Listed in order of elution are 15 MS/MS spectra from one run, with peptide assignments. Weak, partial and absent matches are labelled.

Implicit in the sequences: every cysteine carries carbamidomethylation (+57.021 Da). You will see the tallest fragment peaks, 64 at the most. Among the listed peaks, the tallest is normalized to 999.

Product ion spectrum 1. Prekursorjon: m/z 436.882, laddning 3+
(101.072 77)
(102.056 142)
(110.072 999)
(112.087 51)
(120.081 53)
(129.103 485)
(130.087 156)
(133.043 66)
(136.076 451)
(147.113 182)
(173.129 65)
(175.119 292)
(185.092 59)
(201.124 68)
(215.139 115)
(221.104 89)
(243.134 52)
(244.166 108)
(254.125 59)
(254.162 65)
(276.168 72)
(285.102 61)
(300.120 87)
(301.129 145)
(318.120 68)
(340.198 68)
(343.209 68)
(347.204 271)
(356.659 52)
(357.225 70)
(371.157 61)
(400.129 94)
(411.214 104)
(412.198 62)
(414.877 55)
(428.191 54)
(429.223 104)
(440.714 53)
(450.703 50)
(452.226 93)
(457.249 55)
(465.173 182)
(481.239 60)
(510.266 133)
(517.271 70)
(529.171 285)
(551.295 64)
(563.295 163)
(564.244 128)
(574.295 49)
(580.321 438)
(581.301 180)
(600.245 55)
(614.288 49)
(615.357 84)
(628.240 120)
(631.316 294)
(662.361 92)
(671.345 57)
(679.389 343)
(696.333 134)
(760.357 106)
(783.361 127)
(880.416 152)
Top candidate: KYHPSDAYATR
Posterior probability: 99%
Annotation:
(101.072 77) = ?
(102.056 142) = ?
(110.072 999) = imm(H)
(112.087 51) = imm(R-NH3)
(120.081 53) = ?
(129.103 485) = ?
(130.087 156) = ?
(133.043 66) = ?
(136.076 451) = imm(Y)
(147.113 182) = ?
(173.129 65) = ?
(175.119 292) = y1
(185.092 59) = ?
(201.124 68) = ?
(215.139 115) = ?
(221.104 89) = ?
(243.134 52) = ?
(244.166 108) = ?
(254.125 59) = ?
(254.162 65) = ?
(276.168 72) = y2
(285.102 61) = ?
(300.120 87) = internal PSD
(301.129 145) = ?
(318.120 68) = ?
(340.198 68) = ?
(343.209 68) = ?
(347.204 271) = y3
(356.659 52) = ?
(357.225 70) = ?
(371.157 61) = internal PSDA
(400.129 94) = ?
(411.214 104) = b3-H2O
(412.198 62) = b3-NH3
(414.877 55) = ?
(428.191 54) = ?
(429.223 104) = b3
(440.714 53) = y8^2+
(450.703 50) = ?
(452.226 93) = ?
(457.249 55) = ?
(465.173 182) = ?
(481.239 60) = ?
(510.266 133) = y4
(517.271 70) = ?
(529.171 285) = ?
(551.295 64) = ?
(563.295 163) = y5-H2O
(564.244 128) = ?
(574.295 49) = ?
(580.321 438) = ?
(581.301 180) = y5
(600.245 55) = ?
(614.288 49) = ?
(615.357 84) = ?
(628.240 120) = ?
(631.316 294) = ?
(662.361 92) = ?
(671.345 57) = ?
(679.389 343) = ?
(696.333 134) = y6
(760.357 106) = ?
(783.361 127) = y7
(880.416 152) = y8

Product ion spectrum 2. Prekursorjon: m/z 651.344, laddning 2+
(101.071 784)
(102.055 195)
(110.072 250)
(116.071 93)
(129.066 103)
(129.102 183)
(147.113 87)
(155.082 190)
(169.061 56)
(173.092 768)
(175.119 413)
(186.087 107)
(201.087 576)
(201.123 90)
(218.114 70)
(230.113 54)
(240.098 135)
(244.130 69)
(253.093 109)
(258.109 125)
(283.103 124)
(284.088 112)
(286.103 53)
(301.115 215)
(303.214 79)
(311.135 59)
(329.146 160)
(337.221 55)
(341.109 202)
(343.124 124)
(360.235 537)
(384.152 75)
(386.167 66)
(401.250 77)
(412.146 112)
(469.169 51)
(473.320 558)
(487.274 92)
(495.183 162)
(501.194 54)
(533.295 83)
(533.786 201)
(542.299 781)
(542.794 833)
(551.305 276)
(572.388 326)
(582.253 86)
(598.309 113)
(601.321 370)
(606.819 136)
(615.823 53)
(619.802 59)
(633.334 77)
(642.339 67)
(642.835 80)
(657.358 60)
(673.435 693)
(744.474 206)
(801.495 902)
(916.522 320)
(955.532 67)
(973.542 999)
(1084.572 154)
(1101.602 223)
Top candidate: AEQGDGATVLGKR
Posterior probability: 99%
Annotation:
(101.071 784) = imm(Q)
(102.055 195) = imm(E)
(110.072 250) = ?
(116.071 93) = ?
(129.066 103) = internal GA
(129.102 183) = ?
(147.113 87) = ?
(155.082 190) = ?
(169.061 56) = ?
(173.092 768) = a2
(175.119 413) = y1
(186.087 107) = internal QG
(201.087 576) = b2
(201.123 90) = internal TV
(218.114 70) = ?
(230.113 54) = internal GAT
(240.098 135) = internal EQ-H2O
(244.130 69) = ?
(253.093 109) = ?
(258.109 125) = internal EQ
(283.103 124) = ?
(284.088 112) = ?
(286.103 53) = ?
(301.115 215) = internal QGD
(303.214 79) = y2
(311.135 59) = b3-H2O
(329.146 160) = b3
(337.221 55) = y6^2+
(341.109 202) = ?
(343.124 124) = ?
(360.235 537) = y3
(384.152 75) = ?
(386.167 66) = b4
(401.250 77) = y8^2+
(412.146 112) = ?
(469.169 51) = ?
(473.320 558) = y4
(487.274 92) = y10^2+
(495.183 162) = ?
(501.194 54) = b5
(533.295 83) = ?
(533.786 201) = ?
(542.299 781) = y11-H2O^2+
(542.794 833) = y11-NH3^2+
(551.305 276) = y11^2+
(572.388 326) = y5
(582.253 86) = ?
(598.309 113) = ?
(601.321 370) = ?
(606.819 136) = y12-H2O^2+
(615.823 53) = y12^2+
(619.802 59) = ?
(633.334 77) = ?
(642.339 67) = precursor-H2O^2+
(642.835 80) = precursor-NH3^2+
(657.358 60) = ?
(673.435 693) = y6
(744.474 206) = y7
(801.495 902) = y8
(916.522 320) = y9
(955.532 67) = y10-H2O
(973.542 999) = y10
(1084.572 154) = y11-NH3
(1101.602 223) = y11

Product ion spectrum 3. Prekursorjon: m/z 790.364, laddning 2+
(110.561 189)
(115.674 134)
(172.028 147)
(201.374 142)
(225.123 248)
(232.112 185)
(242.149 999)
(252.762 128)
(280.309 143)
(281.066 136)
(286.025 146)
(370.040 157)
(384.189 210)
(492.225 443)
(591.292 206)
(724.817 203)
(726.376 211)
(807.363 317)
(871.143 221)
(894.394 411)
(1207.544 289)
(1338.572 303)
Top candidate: IQMGQQSDTVCQGK
Posterior probability: 90%
Annotation:
(110.561 189) = ?
(115.674 134) = ?
(172.028 147) = ?
(201.374 142) = ?
(225.123 248) = b2-NH3
(232.112 185) = ?
(242.149 999) = b2
(252.762 128) = ?
(280.309 143) = ?
(281.066 136) = ?
(286.025 146) = ?
(370.040 157) = ?
(384.189 210) = ?
(492.225 443) = y4
(591.292 206) = y5
(724.817 203) = y13-H2O^2+
(726.376 211) = ?
(807.363 317) = y7
(871.143 221) = ?
(894.394 411) = y8
(1207.544 289) = y11
(1338.572 303) = y12

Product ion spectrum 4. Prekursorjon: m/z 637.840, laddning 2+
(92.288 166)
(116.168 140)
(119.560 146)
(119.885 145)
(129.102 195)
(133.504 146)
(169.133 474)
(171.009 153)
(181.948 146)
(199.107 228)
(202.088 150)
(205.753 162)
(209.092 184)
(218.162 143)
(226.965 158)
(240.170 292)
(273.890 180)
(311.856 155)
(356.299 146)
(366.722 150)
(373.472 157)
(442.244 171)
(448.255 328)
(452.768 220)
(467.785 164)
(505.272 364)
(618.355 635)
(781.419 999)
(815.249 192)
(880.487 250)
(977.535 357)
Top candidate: EPAPVYLSGVSR
Posterior probability: 90%
Annotation:
(92.288 166) = ?
(116.168 140) = ?
(119.560 146) = ?
(119.885 145) = ?
(129.102 195) = ?
(133.504 146) = ?
(169.133 474) = ?
(171.009 153) = ?
(181.948 146) = ?
(199.107 228) = a2
(202.088 150) = ?
(205.753 162) = ?
(209.092 184) = b2-H2O
(218.162 143) = ?
(226.965 158) = ?
(240.170 292) = ?
(273.890 180) = ?
(311.856 155) = ?
(356.299 146) = ?
(366.722 150) = ?
(373.472 157) = ?
(442.244 171) = ?
(448.255 328) = ?
(452.768 220) = ?
(467.785 164) = ?
(505.272 364) = y5
(618.355 635) = y6
(781.419 999) = y7
(815.249 192) = ?
(880.487 250) = y8
(977.535 357) = y9

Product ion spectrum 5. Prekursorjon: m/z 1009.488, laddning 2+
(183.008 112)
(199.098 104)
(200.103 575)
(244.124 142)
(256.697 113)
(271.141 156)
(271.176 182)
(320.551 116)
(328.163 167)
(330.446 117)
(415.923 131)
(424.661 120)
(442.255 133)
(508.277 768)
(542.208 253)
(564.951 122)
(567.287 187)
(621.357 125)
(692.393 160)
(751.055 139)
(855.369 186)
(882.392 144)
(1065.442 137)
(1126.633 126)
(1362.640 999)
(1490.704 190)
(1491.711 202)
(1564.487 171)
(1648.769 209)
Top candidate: GAAVAGTGAPGEEEEALPTYK
Posterior probability: 90%
Annotation:
(183.008 112) = ?
(199.098 104) = ?
(200.103 575) = b3
(244.124 142) = ?
(256.697 113) = ?
(271.141 156) = ?
(271.176 182) = ?
(320.551 116) = ?
(328.163 167) = ?
(330.446 117) = ?
(415.923 131) = ?
(424.661 120) = ?
(442.255 133) = ?
(508.277 768) = y4
(542.208 253) = internal PGEEE
(564.951 122) = ?
(567.287 187) = b8-H2O
(621.357 125) = y5
(692.393 160) = y6
(751.055 139) = ?
(855.369 186) = ?
(882.392 144) = ?
(1065.442 137) = ?
(1126.633 126) = ?
(1362.640 999) = y12
(1490.704 190) = y14
(1491.711 202) = y14 13C
(1564.487 171) = ?
(1648.769 209) = y16

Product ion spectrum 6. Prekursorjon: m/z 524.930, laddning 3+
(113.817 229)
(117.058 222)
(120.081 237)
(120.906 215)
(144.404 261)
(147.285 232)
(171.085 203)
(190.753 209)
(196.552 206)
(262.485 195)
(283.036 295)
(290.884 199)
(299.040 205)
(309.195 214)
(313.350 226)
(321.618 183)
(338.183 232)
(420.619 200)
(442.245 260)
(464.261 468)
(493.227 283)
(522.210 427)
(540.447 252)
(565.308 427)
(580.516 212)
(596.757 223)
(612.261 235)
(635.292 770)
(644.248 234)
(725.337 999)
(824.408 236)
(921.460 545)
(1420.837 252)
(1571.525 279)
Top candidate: QWSHLPVCTAAFR
Posterior probability: 90%
Annotation:
(113.817 229) = ?
(117.058 222) = ?
(120.081 237) = imm(F)
(120.906 215) = ?
(144.404 261) = ?
(147.285 232) = ?
(171.085 203) = ?
(190.753 209) = ?
(196.552 206) = ?
(262.485 195) = ?
(283.036 295) = ?
(290.884 199) = ?
(299.040 205) = ?
(309.195 214) = ?
(313.350 226) = ?
(321.618 183) = ?
(338.183 232) = internal SHL
(420.619 200) = ?
(442.245 260) = ?
(464.261 468) = y4
(493.227 283) = ?
(522.210 427) = b4-NH3
(540.447 252) = ?
(565.308 427) = y5
(580.516 212) = ?
(596.757 223) = ?
(612.261 235) = ?
(635.292 770) = b5-NH3
(644.248 234) = ?
(725.337 999) = y6
(824.408 236) = y7
(921.460 545) = y8
(1420.837 252) = ?
(1571.525 279) = ?

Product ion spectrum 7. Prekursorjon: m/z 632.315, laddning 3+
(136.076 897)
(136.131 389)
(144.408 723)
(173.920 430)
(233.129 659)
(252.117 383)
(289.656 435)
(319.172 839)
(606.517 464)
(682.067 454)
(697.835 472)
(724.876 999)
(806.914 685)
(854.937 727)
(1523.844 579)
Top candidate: ADPYSVPARDYLIDGSR
Posterior probability: 60%
Annotation:
(136.076 897) = imm(Y)
(136.131 389) = ?
(144.408 723) = ?
(173.920 430) = ?
(233.129 659) = ?
(252.117 383) = ?
(289.656 435) = ?
(319.172 839) = y3
(606.517 464) = ?
(682.067 454) = ?
(697.835 472) = ?
(724.876 999) = y13^2+
(806.914 685) = ?
(854.937 727) = y15^2+
(1523.844 579) = ?

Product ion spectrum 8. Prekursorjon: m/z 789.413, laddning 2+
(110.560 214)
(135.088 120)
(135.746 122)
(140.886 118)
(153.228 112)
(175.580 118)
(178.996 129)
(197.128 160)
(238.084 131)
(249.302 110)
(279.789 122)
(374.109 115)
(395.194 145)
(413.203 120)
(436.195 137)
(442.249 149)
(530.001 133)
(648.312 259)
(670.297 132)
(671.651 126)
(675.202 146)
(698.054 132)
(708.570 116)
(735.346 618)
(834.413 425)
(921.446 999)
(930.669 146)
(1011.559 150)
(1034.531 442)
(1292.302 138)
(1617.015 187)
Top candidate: LTESLLSVSPSGMTR
Posterior probability: 90%
Annotation:
(110.560 214) = ?
(135.088 120) = ?
(135.746 122) = ?
(140.886 118) = ?
(153.228 112) = ?
(175.580 118) = ?
(178.996 129) = ?
(197.128 160) = b2-H2O
(238.084 131) = ?
(249.302 110) = ?
(279.789 122) = ?
(374.109 115) = ?
(395.194 145) = ?
(413.203 120) = b4-H2O
(436.195 137) = ?
(442.249 149) = ?
(530.001 133) = ?
(648.312 259) = y6
(670.297 132) = ?
(671.651 126) = ?
(675.202 146) = ?
(698.054 132) = ?
(708.570 116) = ?
(735.346 618) = y7
(834.413 425) = y8
(921.446 999) = y9
(930.669 146) = ?
(1011.559 150) = ?
(1034.531 442) = y10
(1292.302 138) = ?
(1617.015 187) = ?

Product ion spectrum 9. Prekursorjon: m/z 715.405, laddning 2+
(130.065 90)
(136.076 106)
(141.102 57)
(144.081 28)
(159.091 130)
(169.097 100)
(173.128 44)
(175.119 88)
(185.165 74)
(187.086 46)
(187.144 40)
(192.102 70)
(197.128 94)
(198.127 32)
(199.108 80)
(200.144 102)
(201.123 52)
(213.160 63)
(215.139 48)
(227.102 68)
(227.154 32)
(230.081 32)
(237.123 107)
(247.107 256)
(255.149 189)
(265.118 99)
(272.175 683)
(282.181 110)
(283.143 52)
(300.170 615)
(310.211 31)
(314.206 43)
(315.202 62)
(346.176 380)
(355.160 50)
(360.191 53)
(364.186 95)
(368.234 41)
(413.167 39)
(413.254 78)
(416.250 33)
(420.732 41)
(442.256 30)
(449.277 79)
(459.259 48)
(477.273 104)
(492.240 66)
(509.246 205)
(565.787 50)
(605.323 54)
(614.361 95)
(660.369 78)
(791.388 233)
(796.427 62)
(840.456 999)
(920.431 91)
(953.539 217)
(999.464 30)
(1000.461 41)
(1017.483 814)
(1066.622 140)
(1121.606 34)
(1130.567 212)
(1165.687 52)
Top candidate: YTVIIPEQLTPR
Posterior probability: 99%
Annotation:
(130.065 90) = ?
(136.076 106) = imm(Y)
(141.102 57) = ?
(144.081 28) = ?
(159.091 130) = ?
(169.097 100) = ?
(173.128 44) = internal TV-CO
(175.119 88) = y1
(185.165 74) = internal VI-CO
(187.086 46) = ?
(187.144 40) = ?
(192.102 70) = ?
(197.128 94) = ?
(198.127 32) = ?
(199.108 80) = internal TP
(200.144 102) = ?
(201.123 52) = internal TV
(213.160 63) = internal VI
(215.139 48) = ?
(227.102 68) = internal PE
(227.154 32) = ?
(230.081 32) = ?
(237.123 107) = a2
(247.107 256) = b2-H2O
(255.149 189) = ?
(265.118 99) = b2
(272.175 683) = ?
(282.181 110) = ?
(283.143 52) = ?
(300.170 615) = ?
(310.211 31) = ?
(314.206 43) = internal TVI
(315.202 62) = ?
(346.176 380) = b3-H2O
(355.160 50) = internal PEQ
(360.191 53) = ?
(364.186 95) = b3
(368.234 41) = ?
(413.167 39) = ?
(413.254 78) = ?
(416.250 33) = ?
(420.732 41) = y7^2+
(442.256 30) = ?
(449.277 79) = a4
(459.259 48) = b4-H2O
(477.273 104) = b4
(492.240 66) = ?
(509.246 205) = ?
(565.787 50) = ?
(605.323 54) = ?
(614.361 95) = y5
(660.369 78) = ?
(791.388 233) = ?
(796.427 62) = ?
(840.456 999) = y7
(920.431 91) = ?
(953.539 217) = y8
(999.464 30) = ?
(1000.461 41) = ?
(1017.483 814) = ?
(1066.622 140) = y9
(1121.606 34) = ?
(1130.567 212) = ?
(1165.687 52) = y10
Probably co-isolated: ITIPALATQNPNIHPFTPAK (3+), giving b2 215.139, y3 315.202, y4 416.250, y6 660.369, y10 1121.606

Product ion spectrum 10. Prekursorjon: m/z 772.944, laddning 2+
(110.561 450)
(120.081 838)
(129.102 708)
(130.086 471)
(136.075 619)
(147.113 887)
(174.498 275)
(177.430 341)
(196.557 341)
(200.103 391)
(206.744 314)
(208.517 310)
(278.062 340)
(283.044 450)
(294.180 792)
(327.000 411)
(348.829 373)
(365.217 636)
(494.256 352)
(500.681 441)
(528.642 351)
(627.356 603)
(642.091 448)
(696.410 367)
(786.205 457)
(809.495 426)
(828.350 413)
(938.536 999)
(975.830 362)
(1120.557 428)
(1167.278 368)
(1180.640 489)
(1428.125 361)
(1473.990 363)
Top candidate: RLNQALLEIEAFK
Posterior probability: 99%
Annotation:
(110.561 450) = ?
(120.081 838) = imm(F)
(129.102 708) = y1-H2O
(130.086 471) = y1-NH3
(136.075 619) = ?
(147.113 887) = y1
(174.498 275) = ?
(177.430 341) = ?
(196.557 341) = ?
(200.103 391) = ?
(206.744 314) = ?
(208.517 310) = ?
(278.062 340) = ?
(283.044 450) = ?
(294.180 792) = y2
(327.000 411) = ?
(348.829 373) = ?
(365.217 636) = y3
(494.256 352) = y4
(500.681 441) = ?
(528.642 351) = ?
(627.356 603) = ?
(642.091 448) = ?
(696.410 367) = b6
(786.205 457) = ?
(809.495 426) = b7
(828.350 413) = ?
(938.536 999) = b8
(975.830 362) = ?
(1120.557 428) = ?
(1167.278 368) = ?
(1180.640 489) = ?
(1428.125 361) = ?
(1473.990 363) = ?

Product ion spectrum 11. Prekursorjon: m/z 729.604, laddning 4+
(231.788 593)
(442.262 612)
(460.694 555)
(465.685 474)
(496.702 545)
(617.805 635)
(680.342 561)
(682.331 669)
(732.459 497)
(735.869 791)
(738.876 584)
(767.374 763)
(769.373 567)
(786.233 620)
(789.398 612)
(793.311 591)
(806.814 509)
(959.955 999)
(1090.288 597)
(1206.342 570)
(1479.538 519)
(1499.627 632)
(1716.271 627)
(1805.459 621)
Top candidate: ALEEGLRAAHGEEITPEDVMSAAMYPK
Posterior probability: 90%
Annotation:
(231.788 593) = ?
(442.262 612) = ?
(460.694 555) = ?
(465.685 474) = ?
(496.702 545) = ?
(617.805 635) = b12^2+
(680.342 561) = y6
(682.331 669) = b13^2+
(732.459 497) = ?
(735.869 791) = ?
(738.876 584) = b14^2+
(767.374 763) = y7
(769.373 567) = ?
(786.233 620) = ?
(789.398 612) = b15^2+
(793.311 591) = ?
(806.814 509) = ?
(959.955 999) = b18^2+
(1090.288 597) = ?
(1206.342 570) = ?
(1479.538 519) = ?
(1499.627 632) = ?
(1716.271 627) = ?
(1805.459 621) = ?

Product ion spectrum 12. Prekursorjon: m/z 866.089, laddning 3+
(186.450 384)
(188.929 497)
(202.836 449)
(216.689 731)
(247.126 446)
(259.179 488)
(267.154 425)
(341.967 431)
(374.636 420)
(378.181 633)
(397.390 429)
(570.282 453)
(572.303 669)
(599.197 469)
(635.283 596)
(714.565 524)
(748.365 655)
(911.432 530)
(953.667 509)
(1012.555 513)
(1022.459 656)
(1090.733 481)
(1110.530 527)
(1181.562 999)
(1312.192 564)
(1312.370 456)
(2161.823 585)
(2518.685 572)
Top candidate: IAKEEDPENLYLAAQYLQECAK
Posterior probability: 90%
Annotation:
(186.450 384) = ?
(188.929 497) = ?
(202.836 449) = ?
(216.689 731) = ?
(247.126 446) = ?
(259.179 488) = ?
(267.154 425) = ?
(341.967 431) = ?
(374.636 420) = ?
(378.181 633) = y3
(397.390 429) = ?
(570.282 453) = b10^2+
(572.303 669) = ?
(599.197 469) = ?
(635.283 596) = y5
(714.565 524) = ?
(748.365 655) = y6
(911.432 530) = y7
(953.667 509) = ?
(1012.555 513) = ?
(1022.459 656) = y8-NH3
(1090.733 481) = ?
(1110.530 527) = y9
(1181.562 999) = y10
(1312.192 564) = ?
(1312.370 456) = ?
(2161.823 585) = ?
(2518.685 572) = ?

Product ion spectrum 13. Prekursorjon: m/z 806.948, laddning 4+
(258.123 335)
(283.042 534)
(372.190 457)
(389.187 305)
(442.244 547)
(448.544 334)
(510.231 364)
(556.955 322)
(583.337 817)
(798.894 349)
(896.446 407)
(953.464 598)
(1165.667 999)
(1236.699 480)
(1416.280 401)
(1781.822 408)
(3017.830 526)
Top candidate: AAVAWEPNKPLVIEEIEVAPPQANELRIK
Posterior probability: 60%
Annotation:
(258.123 335) = ?
(283.042 534) = ?
(372.190 457) = ?
(389.187 305) = ?
(442.244 547) = ?
(448.544 334) = ?
(510.231 364) = ?
(556.955 322) = ?
(583.337 817) = y10^2+
(798.894 349) = ?
(896.446 407) = ?
(953.464 598) = ?
(1165.667 999) = y10
(1236.699 480) = y11
(1416.280 401) = ?
(1781.822 408) = ?
(3017.830 526) = ?

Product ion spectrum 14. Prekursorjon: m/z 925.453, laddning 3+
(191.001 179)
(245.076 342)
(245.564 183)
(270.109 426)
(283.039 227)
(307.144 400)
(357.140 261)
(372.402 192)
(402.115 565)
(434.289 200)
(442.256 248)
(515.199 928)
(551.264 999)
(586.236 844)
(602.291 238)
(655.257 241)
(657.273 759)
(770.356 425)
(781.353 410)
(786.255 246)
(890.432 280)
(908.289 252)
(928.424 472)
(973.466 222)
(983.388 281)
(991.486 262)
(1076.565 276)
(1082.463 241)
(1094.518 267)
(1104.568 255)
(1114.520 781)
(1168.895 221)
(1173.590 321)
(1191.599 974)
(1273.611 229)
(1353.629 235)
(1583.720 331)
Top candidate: IRFQESETLSPGDSLSVFETPFCK
Posterior probability: 90%
Annotation:
(191.001 179) = ?
(245.076 342) = ?
(245.564 183) = ?
(270.109 426) = internal PGD
(283.039 227) = ?
(307.144 400) = y2
(357.140 261) = internal SPGD
(372.402 192) = ?
(402.115 565) = ?
(434.289 200) = ?
(442.256 248) = ?
(515.199 928) = ?
(551.264 999) = y4
(586.236 844) = ?
(602.291 238) = ?
(655.257 241) = ?
(657.273 759) = ?
(770.356 425) = ?
(781.353 410) = y6
(786.255 246) = ?
(890.432 280) = b7
(908.289 252) = ?
(928.424 472) = y7
(973.466 222) = b8-H2O
(983.388 281) = ?
(991.486 262) = b8
(1076.565 276) = a9
(1082.463 241) = ?
(1094.518 267) = ?
(1104.568 255) = b9
(1114.520 781) = y9
(1168.895 221) = ?
(1173.590 321) = b10-H2O
(1191.599 974) = b10
(1273.611 229) = ?
(1353.629 235) = ?
(1583.720 331) = y14

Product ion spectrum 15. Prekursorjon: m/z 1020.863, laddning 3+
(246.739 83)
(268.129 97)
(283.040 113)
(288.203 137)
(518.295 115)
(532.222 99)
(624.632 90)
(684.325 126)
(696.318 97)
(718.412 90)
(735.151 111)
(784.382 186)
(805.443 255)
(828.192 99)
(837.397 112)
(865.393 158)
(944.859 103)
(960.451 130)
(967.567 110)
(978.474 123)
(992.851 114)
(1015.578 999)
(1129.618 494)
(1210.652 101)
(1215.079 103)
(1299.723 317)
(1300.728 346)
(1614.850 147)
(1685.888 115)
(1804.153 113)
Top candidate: AYSDSLEVIPSTLAENAGLNPISTVTELR
Posterior probability: 90%
Annotation:
(246.739 83) = ?
(268.129 97) = ?
(283.040 113) = ?
(288.203 137) = y2
(518.295 115) = y4
(532.222 99) = ?
(624.632 90) = ?
(684.325 126) = ?
(696.318 97) = ?
(718.412 90) = y6
(735.151 111) = ?
(784.382 186) = ?
(805.443 255) = y7
(828.192 99) = ?
(837.397 112) = a8
(865.393 158) = b8
(944.859 103) = ?
(960.451 130) = ?
(967.567 110) = ?
(978.474 123) = b9
(992.851 114) = ?
(1015.578 999) = y9
(1129.618 494) = y10
(1210.652 101) = ?
(1215.079 103) = ?
(1299.723 317) = y12
(1300.728 346) = y12 13C
(1614.850 147) = ?
(1685.888 115) = ?
(1804.153 113) = ?

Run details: Sample organism: Sparus aurata. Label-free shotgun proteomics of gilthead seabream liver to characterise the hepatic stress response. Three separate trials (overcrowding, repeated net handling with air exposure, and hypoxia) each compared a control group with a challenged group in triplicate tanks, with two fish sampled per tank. Proteins were digested with trypsin. Data were collected on Q Exactive.